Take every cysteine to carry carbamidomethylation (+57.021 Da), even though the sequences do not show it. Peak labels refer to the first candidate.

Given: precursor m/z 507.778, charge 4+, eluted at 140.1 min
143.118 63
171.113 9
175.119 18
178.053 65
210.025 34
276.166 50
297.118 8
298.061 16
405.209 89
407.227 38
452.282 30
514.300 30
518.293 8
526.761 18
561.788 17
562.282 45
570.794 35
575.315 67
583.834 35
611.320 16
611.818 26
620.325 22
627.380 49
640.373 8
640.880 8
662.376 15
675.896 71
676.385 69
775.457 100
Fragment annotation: 175.12 -> y1 +R | 276.17 -> y2 +T | 405.21 -> y3 +E | 518.29 -> y4 +I | 575.32 -> y5 +G | 570.79 -> b10²⁺ | 620.33 -> b11²⁺ +V | 526.76 -> b9-NH3²⁺ | 561.79 -> b10-H2O²⁺ | 562.28 -> b10-NH3²⁺ | 611.32 -> b11-H2O²⁺ | 611.82 -> b11-NH3²⁺
Likeliest peptide: QIKGYNLHDAVLTGIETR
Confidence in the match: 45%
Close rivals: QIKGYNLHDAVLTGLETR (45%)

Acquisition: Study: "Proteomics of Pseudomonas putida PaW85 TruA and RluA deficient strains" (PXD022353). Biological source: Pseudomonas putida KT2440. Sample conditions: strain: PaW85 (KT2440 isogenic); material: whole cells; genotype: truA deletion; medium: M9 glucose + casamino acids; time: mid-log phase. The protease here was trypsin. These spectra were measured on LTQ Orbitrap XL.